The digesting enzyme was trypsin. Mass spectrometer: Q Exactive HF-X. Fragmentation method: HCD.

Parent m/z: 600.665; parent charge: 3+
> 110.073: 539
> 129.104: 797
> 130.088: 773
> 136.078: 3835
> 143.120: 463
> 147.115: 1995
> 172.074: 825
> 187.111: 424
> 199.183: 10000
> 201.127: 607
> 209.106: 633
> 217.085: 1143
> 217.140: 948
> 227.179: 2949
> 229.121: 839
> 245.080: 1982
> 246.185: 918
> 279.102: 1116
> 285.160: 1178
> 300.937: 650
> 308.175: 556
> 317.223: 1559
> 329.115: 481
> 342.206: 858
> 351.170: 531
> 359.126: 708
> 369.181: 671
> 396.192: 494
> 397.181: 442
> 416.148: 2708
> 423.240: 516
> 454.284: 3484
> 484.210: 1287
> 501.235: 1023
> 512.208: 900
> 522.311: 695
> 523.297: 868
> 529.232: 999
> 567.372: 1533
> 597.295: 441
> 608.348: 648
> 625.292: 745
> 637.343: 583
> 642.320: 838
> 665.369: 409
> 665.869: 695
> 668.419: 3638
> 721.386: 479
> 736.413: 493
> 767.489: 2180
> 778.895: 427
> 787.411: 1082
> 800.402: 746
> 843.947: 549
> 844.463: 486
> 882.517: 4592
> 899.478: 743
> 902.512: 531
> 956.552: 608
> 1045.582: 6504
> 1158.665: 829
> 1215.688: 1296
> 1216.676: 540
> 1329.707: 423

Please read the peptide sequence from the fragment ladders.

At charge 3+, a precursor m/z of 600.665 gives a neutral mass of 1798.973 Da.

y series (read from the C-terminus; start 19.018, water plus a proton):
y1 147.115: +128.097 = K
y2 246.185: +99.070 = V
y3 317.223: +71.038 = A
y4 454.284: +137.061 = H
y5 567.372: +113.088 = L/I
y6 668.419: +101.047 = T
y7 767.489: +99.070 = V
y8 882.517: +115.028 = D
y9 1045.582: +163.065 = Y
y10 1158.665: +113.083 = L/I
y11 1215.688: +57.023 = G
Intact peptide (MH+) less the final y ion: 584.29 = an unread stretch

b series (read from the N-terminus; start 1.007, a proton):
b2 227.179: +226.172 = a gap consistent with L/I + L/I
b3 342.206: +115.027 = D
b? 642.320: +300.114 = a mass that would fit H + Y, or N + W

From b 342.206, y 1215.688 and the neutral mass: 243.09 = a mass that would fit D + Q, or E + N, or G + W

Sequence with mass gaps: [gap 226.172]D[gap 243.09]GLYDVTLHAVK. Each L may be isoleucine.

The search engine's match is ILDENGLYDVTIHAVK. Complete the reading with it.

- IL: calculated 226.168, observed 226.172
- EN: calculated 243.086, observed 243.09
The whole peptide comes to 1798.947 Da, against 1798.973 measured.

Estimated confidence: 0.99
What each peak is: {"199.18": "a2", "1045.58": "y9", "882.52": "y8", "136.08": "immonium Y", "668.42": "y6", "454.28": "y4", "227.18": "b2", "416.15": "internal DENG", "767.49": "y7", "147.12": "y1", "245.08": "internal DE", "317.22": "y3", "567.37": "y5", "1215.69": "y11", "285.16": "internal NGL", "217.09": "internal DE-CO", "279.10": "internal YD", "787.41": "y14(2+)", "246.19": "y2", "523.30": "y9(2+)", "342.21": "b3", "229.12": "internal LD", "642.32": "b6", "1158.67": "y10", "172.07": "internal NG", "129.10": "y1-H2O", "130.09": "y1-NH3", "625.29": "b6-NH3", "359.13": "internal DEN", "608.35": "y11(2+)", "209.11": "internal HA", "201.13": "internal VT", "308.18": "internal HAV", "843.95": "y15(2+)", "110.07": "immonium H", "423.24": "internal TIHA", "721.39": "y13-NH3(2+)", "778.90": "y14-NH3(2+)", "665.37": "y12(2+)"}